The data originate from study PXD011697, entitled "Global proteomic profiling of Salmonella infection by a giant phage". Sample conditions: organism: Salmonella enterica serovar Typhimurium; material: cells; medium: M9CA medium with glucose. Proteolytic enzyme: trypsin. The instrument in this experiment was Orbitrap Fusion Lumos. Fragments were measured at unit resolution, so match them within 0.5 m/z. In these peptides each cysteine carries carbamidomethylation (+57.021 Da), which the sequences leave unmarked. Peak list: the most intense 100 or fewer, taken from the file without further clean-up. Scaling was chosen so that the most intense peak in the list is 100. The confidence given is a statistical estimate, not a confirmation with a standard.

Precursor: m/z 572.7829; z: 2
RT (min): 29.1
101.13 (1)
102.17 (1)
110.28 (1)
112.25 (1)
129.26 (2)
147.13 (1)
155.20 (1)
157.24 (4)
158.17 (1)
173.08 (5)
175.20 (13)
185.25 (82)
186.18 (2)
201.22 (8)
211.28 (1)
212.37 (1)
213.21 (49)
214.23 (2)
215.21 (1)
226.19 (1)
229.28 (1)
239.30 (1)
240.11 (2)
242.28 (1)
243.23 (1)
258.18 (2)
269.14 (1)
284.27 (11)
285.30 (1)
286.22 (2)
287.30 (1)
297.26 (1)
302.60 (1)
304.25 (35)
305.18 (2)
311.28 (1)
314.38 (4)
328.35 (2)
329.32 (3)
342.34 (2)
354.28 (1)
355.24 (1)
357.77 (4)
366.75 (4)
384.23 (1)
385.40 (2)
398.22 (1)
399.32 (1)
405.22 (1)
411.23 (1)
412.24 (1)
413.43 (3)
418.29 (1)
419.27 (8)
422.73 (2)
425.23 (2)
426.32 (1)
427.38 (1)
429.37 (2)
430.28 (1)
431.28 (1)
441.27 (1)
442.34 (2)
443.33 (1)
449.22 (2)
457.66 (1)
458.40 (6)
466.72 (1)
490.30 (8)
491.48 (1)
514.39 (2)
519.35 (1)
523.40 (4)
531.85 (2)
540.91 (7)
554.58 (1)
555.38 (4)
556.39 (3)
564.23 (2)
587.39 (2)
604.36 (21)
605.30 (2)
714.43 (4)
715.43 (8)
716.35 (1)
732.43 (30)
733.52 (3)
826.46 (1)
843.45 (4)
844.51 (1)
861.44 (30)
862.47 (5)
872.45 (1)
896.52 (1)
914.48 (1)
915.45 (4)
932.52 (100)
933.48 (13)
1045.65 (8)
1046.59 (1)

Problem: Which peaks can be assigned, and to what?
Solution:
175.20 → y1 +R
304.25 → y2 +E
419.27 → y3 +D
490.30 → y4 +A
604.36 → y5 +N
732.43 → y6 +Q
366.75 → y6 2+
861.44 → y7 +E
932.52 → y8 +A
1045.65 → y9 +L
213.21 → b2 +VL
284.27 → b3 +A
413.43 → b4 +E
157.24 → y1-H2O
587.39 → y5-NH3
714.43 → y6-H2O
715.43 → y6-NH3
357.77 → y6-H2O 2+
843.45 → y7-H2O
915.45 → y8-NH3
185.25 → a2
491.48 → y4 M+1
605.30 → y5 M+1
716.35 → y6-NH3 M+1
733.52 → y6 M+1
844.51 → y7-H2O M+1
862.47 → y7 M+1
933.48 → y8 M+1
1046.59 → y9 M+1

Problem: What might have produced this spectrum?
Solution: VLAEQNADER (confidence 99%)